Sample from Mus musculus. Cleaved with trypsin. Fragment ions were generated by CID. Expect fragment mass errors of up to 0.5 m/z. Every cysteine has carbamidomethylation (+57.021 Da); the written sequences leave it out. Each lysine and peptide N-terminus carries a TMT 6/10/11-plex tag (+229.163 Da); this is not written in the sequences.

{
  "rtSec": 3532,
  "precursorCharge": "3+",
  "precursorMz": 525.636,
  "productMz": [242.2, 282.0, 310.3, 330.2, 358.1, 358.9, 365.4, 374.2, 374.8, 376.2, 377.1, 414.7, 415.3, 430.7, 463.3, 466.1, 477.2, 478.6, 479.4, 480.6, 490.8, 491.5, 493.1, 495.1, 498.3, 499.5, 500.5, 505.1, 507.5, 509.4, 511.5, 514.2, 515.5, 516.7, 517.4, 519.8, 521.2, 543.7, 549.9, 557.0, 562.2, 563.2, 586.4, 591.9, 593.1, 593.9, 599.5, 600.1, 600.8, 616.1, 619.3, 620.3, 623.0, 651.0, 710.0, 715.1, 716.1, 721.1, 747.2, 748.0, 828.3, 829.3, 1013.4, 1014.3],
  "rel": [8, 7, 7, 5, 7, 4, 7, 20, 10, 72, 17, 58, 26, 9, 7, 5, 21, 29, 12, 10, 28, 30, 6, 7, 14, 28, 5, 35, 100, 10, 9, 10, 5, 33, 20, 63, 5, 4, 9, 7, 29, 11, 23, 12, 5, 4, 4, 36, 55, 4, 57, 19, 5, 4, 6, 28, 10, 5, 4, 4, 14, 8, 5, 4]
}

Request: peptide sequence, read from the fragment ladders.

The precursor ion (m/z 525.636, charge 3+) has a neutral mass of 1573.886 Da.

In the y series, reading runs from the C-terminus and begins at water plus a proton (19.018):
y1 376.2: +357.2 = K(+229.16)
y2 562.2: +186.0 = W
y3 619.3: +57.1 = G
y4 747.2: +127.9 = Q
MH+ - last y ion: 827.7 = a gap, left open

With a proton (1.007) as the starting point, the b ladder from the N-terminus reads:
b? 616.1: +615.1 = a gap, left open
b? 715.1: +99.0 = V
b? 828.3: +113.2 = L/I
b? 1013.4: +185.1 = possibly A + N, or G + Q
Interval from the last b ion to the full peptide (MH+ less H2O): 543.5 = possibly K(+229.16) + W

Reading, N- to C-terminus: <615.1>VLQGWK (unresolved stretches are given as masses). L is written for L/I.

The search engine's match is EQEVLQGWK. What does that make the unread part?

615.1: [+229.1629]-EQE, 615.307 by calculation
Calculated mass 1573.887 Da; observed 1573.886 Da.

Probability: 99%
Annotation: 507.5 is b7(2+), 376.2 is y1, 519.8 is p-18(3+), 414.7 is b5(2+), 619.3 is y3, 600.8 is b8(2+), 478.6 is b6(2+), 562.2 is y2, 715.1 is b4, 374.2 is y4(2+), 620.3 is y3 iso1, 377.1 is y1 iso1, 498.3 is b7-18(2+), 828.3 is b5, 563.2 is y2 iso1, 480.6 is y6(2+), 716.1 is b4 iso1, 430.7 is y5(2+), 829.3 is b5 iso1, 1013.4 is b7, 616.1 is b3, 747.2 is y4